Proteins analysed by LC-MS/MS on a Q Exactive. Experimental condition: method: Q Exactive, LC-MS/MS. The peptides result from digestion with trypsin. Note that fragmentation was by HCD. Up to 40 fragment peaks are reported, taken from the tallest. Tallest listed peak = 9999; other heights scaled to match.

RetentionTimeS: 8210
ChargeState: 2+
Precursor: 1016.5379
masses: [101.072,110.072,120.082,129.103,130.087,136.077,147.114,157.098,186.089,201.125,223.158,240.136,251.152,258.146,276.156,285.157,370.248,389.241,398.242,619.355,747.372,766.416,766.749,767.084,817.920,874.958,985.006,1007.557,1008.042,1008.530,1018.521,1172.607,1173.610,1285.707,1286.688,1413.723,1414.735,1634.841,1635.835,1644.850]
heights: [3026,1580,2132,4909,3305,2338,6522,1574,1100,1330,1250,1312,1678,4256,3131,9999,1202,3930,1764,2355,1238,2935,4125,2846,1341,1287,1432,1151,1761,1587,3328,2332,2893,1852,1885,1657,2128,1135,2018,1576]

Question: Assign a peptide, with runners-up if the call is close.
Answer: VGQISFDLPRQGDMVLEK (near certain)

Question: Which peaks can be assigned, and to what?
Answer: 101.072 is Q immonium, 120.082 is F immonium, 129.103 is a2, 130.087 is y1-NH3, 147.114 is y1, 157.098 is b2, 186.089 is int. GQ, 201.125 is int. IS, 258.146 is y2-H2O, 276.156 is y2, 285.157 is b3, 370.248 is a4, 389.241 is y3, 398.242 is b4, 619.355 is y5, 747.372 is b7, 817.920 is y14 2+, 1172.607 is y10, 1173.610 is y10 isotope, 1285.707 is y11, 1413.723 is b13, 1414.735 is b13 isotope, 1634.841 is y14, 1635.835 is y14 isotope

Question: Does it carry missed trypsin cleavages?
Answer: Missed cleavages: 1; C-terminal to R10.

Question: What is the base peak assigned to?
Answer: m/z 285.157 = b3; the first 3 residues (VGQ), charge 1+.

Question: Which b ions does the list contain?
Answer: b2, b3, b4, b7 and b13.